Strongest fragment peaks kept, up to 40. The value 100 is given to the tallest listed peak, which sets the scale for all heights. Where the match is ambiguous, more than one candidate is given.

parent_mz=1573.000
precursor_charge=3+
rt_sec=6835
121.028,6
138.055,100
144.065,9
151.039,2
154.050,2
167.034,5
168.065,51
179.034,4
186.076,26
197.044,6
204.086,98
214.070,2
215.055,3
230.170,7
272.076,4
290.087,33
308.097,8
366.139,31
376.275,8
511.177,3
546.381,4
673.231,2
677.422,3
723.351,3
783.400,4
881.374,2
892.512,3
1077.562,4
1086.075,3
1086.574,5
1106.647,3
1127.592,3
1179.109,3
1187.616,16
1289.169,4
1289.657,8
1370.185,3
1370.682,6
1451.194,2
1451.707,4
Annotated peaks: 376.28 is y1 +K(+229.16), 546.38 is y3 +GI, 677.42 is y4 +M, 892.51 is y6 +SQ, 1106.65 is y8 +TL, 723.35 is b4, 138.06 is HexNAc fragment oxonium, 144.07 is HexNAc fragment oxonium, 168.07 is HexNAc-2H2O oxonium, 186.08 is HexNAc-H2O oxonium, 204.09 is HexNAc oxonium, 290.09 is NeuGc-H2O oxonium, 308.10 is NeuGc oxonium, 366.14 is HexHexNAc oxonium, 1086.08 is Y0²⁺, 1187.62 is Y1²⁺, 1370.19 is Y3²⁺, 1451.19 is Y4²⁺, 230.17 is whole tag, 1086.57 is Y0²⁺+i, 1370.68 is Y3²⁺+i, 1451.71 is Y4²⁺+i
Top candidate: (+229.16)-SNYELN(+2543.85)DTLSQMGIK(+229.16) picked at isotope +2
Reliability: fairly high
Modified residues: a TMT 6/10/11-plex tag on the N-terminus, an N-glycan of composition HexNAc4Hex5NeuGc3 on N6 and a TMT 6/10/11-plex tag on K15; Theoretical neutral mass: 4713.9872 Da; Intensity explained: 86%; Bonds covered: 6 of 14; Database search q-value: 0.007; Measured neutral mass: 4715.978 Da (M+2 peak); Order taken from the database: S1-E4, L5-D7, T8-L9, S10-Q11, G13-I14

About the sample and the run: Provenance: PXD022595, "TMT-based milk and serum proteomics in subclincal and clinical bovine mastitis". Source species: Bos taurus. Proteins were cut into peptides with trypsin. Data acquired on Q Exactive.